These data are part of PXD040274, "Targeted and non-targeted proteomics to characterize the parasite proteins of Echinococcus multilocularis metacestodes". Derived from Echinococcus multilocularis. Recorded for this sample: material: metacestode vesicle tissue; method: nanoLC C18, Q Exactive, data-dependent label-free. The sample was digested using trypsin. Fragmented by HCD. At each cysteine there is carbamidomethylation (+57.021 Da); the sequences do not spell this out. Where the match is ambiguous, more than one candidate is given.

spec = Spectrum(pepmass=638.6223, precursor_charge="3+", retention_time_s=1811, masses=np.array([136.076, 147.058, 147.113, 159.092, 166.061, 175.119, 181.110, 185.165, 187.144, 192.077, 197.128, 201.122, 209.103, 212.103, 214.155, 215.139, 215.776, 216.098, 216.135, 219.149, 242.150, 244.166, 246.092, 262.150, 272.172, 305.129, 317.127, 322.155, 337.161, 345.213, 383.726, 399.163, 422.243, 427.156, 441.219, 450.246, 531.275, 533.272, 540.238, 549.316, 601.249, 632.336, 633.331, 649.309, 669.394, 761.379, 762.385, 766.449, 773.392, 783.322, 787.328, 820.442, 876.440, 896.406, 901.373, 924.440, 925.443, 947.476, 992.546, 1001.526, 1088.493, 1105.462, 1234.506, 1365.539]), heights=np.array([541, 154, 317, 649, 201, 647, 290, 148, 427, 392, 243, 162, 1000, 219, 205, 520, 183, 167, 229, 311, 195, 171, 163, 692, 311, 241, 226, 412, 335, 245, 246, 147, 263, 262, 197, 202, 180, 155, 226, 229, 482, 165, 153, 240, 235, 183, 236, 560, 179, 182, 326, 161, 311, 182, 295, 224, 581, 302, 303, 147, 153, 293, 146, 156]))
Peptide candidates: {"AHQLVMEGFNWCHER": "firm, 99%"}
Formula: C83H120N26O23S2; Calculated mass: 1912.8461 Da; Precursor error: -0.5 ppm; Bonds covered: 11 of 14; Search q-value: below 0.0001; Source protein: Serine/threonine-protein phosphatase (EmuJ_001106500, A0A068YEU6); Position in protein: 242-256; Precursor neutral mass: 1912.845 Da
Marked peaks: {"159.09": "Imm-W", "175.12": "y1", "181.11": "a2", "209.10": "b2", "337.16": "b3", "441.22": "y3", "450.25": "b4", "549.32": "b5", "601.25": "y4", "787.33": "y5", "901.37": "y6", "1105.46": "y8", "1234.51": "y9", "1365.54": "y10"}